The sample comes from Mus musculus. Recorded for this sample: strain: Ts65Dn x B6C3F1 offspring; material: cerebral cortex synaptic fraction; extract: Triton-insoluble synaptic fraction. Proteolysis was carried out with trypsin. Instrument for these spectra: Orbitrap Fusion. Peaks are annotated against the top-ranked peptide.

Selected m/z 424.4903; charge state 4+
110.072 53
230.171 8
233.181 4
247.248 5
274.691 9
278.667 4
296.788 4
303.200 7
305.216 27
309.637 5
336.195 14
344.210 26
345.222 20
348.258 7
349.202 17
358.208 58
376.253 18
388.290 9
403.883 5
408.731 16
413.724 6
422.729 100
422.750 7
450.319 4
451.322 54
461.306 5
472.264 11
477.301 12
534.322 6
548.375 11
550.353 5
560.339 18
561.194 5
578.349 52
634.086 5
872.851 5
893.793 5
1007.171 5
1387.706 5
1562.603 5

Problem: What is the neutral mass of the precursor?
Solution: Applying (m/z − 1.00728) × 4 yields 1693.932 Da.

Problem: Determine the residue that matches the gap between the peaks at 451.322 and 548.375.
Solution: The spacing of 97.053 matches proline (P), whose residue mass is 97.053.

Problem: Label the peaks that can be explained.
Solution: H immonium = 110.072, y2++ = 274.691, y3++ = 303.200, whole tag = 305.216, a1 = 348.258, b4-H2O++ = 349.202, b4++ = 358.208, b1 = 376.253, b5-H2O++ = 413.724, b5++ = 422.729, y1 = 451.322, b6++ = 472.264, b2 = 477.301, y2 = 548.375, a3 = 550.353, b3-H2O = 560.339, b3 = 578.349

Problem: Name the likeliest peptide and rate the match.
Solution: (+304.21)-ATTHEVM(+15.99)GPK(+304.21)
Assignment confidence: very strong

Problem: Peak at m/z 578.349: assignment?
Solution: It is b3 at m/z 578.349: the first 3 residues (ATT), charge 1+.

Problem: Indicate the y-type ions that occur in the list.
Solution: y1, y2 and y3.